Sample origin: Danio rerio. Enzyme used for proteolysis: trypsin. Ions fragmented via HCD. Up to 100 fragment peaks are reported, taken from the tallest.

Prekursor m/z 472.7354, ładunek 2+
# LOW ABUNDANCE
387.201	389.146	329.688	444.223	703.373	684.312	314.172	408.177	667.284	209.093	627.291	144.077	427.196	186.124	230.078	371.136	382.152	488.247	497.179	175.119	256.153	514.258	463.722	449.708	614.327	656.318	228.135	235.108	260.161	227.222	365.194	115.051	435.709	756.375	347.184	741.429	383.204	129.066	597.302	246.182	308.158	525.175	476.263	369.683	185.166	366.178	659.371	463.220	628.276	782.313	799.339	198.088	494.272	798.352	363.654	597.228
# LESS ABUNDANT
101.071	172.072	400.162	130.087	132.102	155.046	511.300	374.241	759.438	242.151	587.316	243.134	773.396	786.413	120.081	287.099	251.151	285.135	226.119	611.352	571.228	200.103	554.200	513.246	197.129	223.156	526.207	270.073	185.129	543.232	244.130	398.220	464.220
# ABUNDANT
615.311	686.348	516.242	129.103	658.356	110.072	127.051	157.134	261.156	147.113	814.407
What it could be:
#1 GNDFHINK (0.99)
Chemical formula: C41H61N13O13
Calculated monoisotopic mass: 943.4512 Da
Mass error: +5.4 ppm
Share of listed intensity explained: 39%
Bond coverage: 7 of 7
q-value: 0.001
Observed mass: 943.456 Da
Termini: one end was not made by the enzyme
Order not fixed by the main ion series: none
Explained peaks: 147.113 -> y1 +K, 261.156 -> y2 +N, 374.241 -> y3 +I, 511.300 -> y4 +H, 256.153 -> y4^2, 329.688 -> y5^2 +F, 773.396 -> y6 +D, 387.201 -> y6^2, 444.223 -> y7^2 +N, 172.072 -> b2 +GN, 287.099 -> b3 +D, 571.228 -> b5 +FH, 684.312 -> b6 +I, 798.352 -> b7 +N, 129.103 -> y1-18, 130.087 -> y1-17, 244.130 -> y2-17, 494.272 -> y4-17, 756.375 -> y6-17, 435.709 -> y7-17^2, 155.046 -> b2-17, 270.073 -> b3-17, 554.200 -> b5-17, 667.284 -> b6-17, 144.077 -> a2, 543.232 -> a5, 656.318 -> a6, 464.220 -> parent-17^2, 365.194 -> internal-HIN, 398.220 -> internal-FHI, 400.162 -> internal-DFH, 513.246 -> internal-DFHI, 110.072 -> imm H, 120.081 -> imm F